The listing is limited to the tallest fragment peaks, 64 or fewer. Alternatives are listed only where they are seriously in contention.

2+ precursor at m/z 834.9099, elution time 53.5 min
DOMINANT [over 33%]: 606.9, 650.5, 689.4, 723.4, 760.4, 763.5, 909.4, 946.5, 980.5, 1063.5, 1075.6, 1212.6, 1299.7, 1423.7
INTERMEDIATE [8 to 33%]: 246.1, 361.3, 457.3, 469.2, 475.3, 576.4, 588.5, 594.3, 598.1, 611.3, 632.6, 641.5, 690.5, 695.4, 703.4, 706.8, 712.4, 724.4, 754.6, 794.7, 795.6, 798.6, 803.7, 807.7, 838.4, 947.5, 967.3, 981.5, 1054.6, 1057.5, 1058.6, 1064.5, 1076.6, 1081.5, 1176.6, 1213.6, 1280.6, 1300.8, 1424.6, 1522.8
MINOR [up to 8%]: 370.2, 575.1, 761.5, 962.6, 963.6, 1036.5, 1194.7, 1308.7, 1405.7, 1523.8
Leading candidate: [Formyl]-DLLSHEDAATLNDVK
ID confidence: 85%
Precursor mass error: +3.0 ppm | Share of listed intensity explained: 88% | Protein: Calcium uniporter protein, mitochondrial (Mcu, Q3UMR5) | Position in protein: 165-179 | Observed mass: 1667.805 Da | Residues whose order the peaks leave open: none
Fragment annotation:
- y2, 246.1
- y3, 361.3
- b3, 370.2
- b4, 457.3
- y4, 475.3
- b5-18, 576.4
- y5, 588.5
- b5, 594.3
- b11^2+ or y11-18^2+, 598.1
- y11^2+, 606.9
- y12-18^2+, 641.5
- y12^2+, 650.5
- y6, 689.4
- y6 isotope, 690.5
- a6, 695.4
- b13^2+, 712.4
- b6, 723.4
- b6 isotope, 724.4
- y14-18^2+, 754.6
- y7, 760.4
- y7 isotope, 761.5
- y14^2+, 763.5
- b7, 838.4
- b8, 909.4
- y9, 946.5
- y9 isotope, 947.5
- b9-18, 962.6
- b9, 980.5
- b9 isotope, 981.5
- y10-18, 1057.5
- y10-18 isotope, 1058.6
- b10-18, 1063.5
- b10-18 isotope, 1064.5
- y10, 1075.6
- y10 isotope, 1076.6
- b10, 1081.5
- b11-18, 1176.6
- y11, 1212.6
- y11 isotope, 1213.6
- y12, 1299.7
- y12 isotope, 1300.8
- b12, 1308.7
- b13-18, 1405.7
- b13, 1423.7
- b13 isotope, 1424.6
- b14, 1522.8
- b14 isotope, 1523.8

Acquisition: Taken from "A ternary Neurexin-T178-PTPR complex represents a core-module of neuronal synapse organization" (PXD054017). Species listed for the study: Mus musculus and Rattus norvegicus. Conditions of this sample: material: brain membrane fraction; treatment: affinity purification with anti-NRX1-3; method: Orbitrap Elite, CID top10. Enzymatic digestion was performed using trypsin. The method of fragmentation was CID. Fragment m/z values are accurate only to about 0.5.